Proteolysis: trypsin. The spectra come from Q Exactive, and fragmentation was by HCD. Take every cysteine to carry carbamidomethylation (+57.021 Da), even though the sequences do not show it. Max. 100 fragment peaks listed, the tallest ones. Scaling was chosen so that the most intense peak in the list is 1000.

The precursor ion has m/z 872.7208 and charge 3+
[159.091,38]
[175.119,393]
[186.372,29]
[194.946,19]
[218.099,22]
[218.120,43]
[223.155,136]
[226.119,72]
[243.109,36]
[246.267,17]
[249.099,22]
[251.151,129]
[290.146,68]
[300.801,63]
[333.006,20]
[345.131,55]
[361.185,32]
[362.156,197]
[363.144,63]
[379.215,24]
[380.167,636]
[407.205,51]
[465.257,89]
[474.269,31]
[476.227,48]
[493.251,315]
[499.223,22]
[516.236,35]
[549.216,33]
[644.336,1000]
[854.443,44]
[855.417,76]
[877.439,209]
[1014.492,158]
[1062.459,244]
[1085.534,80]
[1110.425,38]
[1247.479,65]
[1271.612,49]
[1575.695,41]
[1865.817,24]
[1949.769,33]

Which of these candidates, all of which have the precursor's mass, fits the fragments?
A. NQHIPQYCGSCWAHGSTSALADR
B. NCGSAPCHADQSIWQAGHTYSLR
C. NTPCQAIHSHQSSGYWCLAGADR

(A)
Ion matches (b and y): 13 for A, 1 for B and 3 for C.

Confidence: near certain, 99%
Fragment matches:
159.091,imm. W
175.119,y1+
223.155,internal HI-CO
226.119,internal PQ
243.109,b2+
251.151,internal HI
290.146,y2+
361.185,y3+
362.156,b3-H2O+
363.144,b3-NH3+
380.167,b3+
465.257,a4+
474.269,y4+
476.227,b4-NH3+
493.251,b4+
549.216,internal PQYC
877.439,y9+
1014.492,y10+
1062.459,y19++
1085.534,y11+
1271.612,y12+
1575.695,y15+